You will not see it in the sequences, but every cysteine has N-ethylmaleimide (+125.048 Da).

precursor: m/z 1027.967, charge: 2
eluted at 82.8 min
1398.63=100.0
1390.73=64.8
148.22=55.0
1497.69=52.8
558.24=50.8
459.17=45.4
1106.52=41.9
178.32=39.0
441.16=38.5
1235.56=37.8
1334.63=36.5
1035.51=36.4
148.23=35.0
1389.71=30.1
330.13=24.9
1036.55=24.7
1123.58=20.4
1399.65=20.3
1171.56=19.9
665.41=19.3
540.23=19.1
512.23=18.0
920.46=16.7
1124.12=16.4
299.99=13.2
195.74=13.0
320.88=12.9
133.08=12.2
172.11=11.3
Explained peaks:
m/z 920.46: y7
m/z 1106.52: y9 +AD
m/z 1235.56: y10 +E
m/z 1398.63: y11 +Y
m/z 1497.69: y12 +V
m/z 459.17: b4
m/z 558.24: b5 +V
m/z 1171.56: y10-CH4SO
m/z 1334.63: y11-CH4SO
m/z 441.16: b4-H2O
m/z 540.23: b5-H2O
m/z 330.13: internal-VDD
Peptide: EVDDVVYEADCAM[Oxidation]ITIK (90%)
Bonds covered: 6 of 16; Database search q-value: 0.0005

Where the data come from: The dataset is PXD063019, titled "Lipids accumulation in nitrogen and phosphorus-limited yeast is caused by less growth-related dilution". Species listed for the study: Yarrowia lipolytica and Rhodotorula toruloides. Recorded for this sample: strain: IFO0880; material: cells; method: label-free data-dependent acquisition, Orbitrap Fusion Lumos. Proteins were digested with trypsin. The data were collected using HCD fragmentation.